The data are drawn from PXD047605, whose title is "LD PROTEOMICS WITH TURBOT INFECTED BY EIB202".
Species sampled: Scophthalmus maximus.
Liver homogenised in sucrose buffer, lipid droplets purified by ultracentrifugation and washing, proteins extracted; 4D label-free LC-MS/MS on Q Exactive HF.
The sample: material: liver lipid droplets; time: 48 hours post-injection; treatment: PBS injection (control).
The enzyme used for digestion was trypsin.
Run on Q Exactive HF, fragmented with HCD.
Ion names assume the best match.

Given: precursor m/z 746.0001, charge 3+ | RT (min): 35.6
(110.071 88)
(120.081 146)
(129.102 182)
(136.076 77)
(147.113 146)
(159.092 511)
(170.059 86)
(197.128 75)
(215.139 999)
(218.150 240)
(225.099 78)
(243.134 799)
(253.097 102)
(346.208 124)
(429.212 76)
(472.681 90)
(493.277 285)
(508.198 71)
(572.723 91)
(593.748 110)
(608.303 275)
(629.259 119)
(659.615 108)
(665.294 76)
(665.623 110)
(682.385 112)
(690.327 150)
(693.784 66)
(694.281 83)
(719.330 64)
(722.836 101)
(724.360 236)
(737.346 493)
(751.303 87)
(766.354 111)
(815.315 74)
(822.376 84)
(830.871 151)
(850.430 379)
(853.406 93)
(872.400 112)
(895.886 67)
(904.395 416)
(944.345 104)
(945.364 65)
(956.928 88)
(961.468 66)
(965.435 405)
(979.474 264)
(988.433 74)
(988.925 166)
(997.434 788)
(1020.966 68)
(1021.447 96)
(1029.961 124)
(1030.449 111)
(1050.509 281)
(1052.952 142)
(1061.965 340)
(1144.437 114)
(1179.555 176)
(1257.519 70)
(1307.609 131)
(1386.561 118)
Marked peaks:
147.113  y1 +K
218.150  y2 +A
346.208  y3 +Q
493.277  y4 +F
608.303  y5 +D
737.346  y6 +E
850.430  y7 +L
979.474  y8 +E
1050.509  y9 +A
1179.555  y10 +E
1307.609  y11 +Q
722.836  y12++ +H
766.354  y13++ +S
830.871  y14++ +E
904.395  y15++ +M(ox)
997.434  y16++ +W
665.294  y16+++
243.134  b2 +IE
429.212  b3 +W
593.748  b9++
1257.519  b10 +A
629.259  b10++
1386.561  b11 +E
693.784  b11++
129.102  y1-H2O
719.330  y6-H2O
961.468  y8-H2O
872.400  y15-CH4SO++
895.886  y15-NH3++
965.435  y16-CH4SO++
988.433  y16-H2O++
988.925  y16-NH3++
1052.952  y17-H2O++
215.139  a2
225.099  SH internal
110.071  imm. H
120.081  imm. F
159.092  imm. W
665.623  y16+++ 13C
694.281  b11++ 13C
Call: IEWM(ox)ESHQEAELEDFQAK, almost certain, 99%
Error: -0.2 ppm; Intensity explained: 77%; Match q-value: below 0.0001; Order not fixed by the main ion series: I1-E2